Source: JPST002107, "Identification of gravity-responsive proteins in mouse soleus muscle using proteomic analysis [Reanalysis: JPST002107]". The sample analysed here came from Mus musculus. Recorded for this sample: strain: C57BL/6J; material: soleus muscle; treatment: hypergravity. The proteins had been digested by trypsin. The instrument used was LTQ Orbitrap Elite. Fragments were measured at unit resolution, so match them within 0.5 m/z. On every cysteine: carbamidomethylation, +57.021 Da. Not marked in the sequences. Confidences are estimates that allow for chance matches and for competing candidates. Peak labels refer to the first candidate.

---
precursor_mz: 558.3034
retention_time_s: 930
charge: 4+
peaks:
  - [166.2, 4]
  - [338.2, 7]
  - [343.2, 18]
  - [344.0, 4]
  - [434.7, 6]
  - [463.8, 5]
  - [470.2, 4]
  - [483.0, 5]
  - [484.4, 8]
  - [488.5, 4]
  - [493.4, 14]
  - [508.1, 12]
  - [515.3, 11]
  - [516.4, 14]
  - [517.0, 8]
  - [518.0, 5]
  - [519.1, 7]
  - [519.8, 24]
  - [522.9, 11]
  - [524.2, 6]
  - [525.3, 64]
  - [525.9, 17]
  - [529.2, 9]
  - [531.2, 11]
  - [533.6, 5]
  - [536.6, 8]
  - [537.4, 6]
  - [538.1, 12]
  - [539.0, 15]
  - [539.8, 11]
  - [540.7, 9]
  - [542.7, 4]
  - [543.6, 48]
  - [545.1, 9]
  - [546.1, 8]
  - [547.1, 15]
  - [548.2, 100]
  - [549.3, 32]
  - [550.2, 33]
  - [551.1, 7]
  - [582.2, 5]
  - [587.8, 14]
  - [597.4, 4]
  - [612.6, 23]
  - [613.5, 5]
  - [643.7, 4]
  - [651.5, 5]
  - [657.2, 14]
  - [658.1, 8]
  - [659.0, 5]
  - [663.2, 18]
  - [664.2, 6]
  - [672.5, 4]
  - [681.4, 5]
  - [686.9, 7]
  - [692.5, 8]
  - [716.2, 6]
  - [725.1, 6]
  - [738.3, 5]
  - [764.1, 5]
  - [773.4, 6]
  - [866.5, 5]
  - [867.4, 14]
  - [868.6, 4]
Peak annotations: y3 +PAR (343.2); y11²⁺ (597.4); y16³⁺ (587.8); y18³⁺ +PE (663.2); b4 (470.2); b14²⁺ (773.4); b16²⁺ +GE (866.5)
Leading candidate: SRPETGRPRPKGPEGERPAR, high
Elemental formula: C92H156N36O29
Bond coverage: 6 of 19
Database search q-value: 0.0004
Measured neutral mass: 2229.184 Da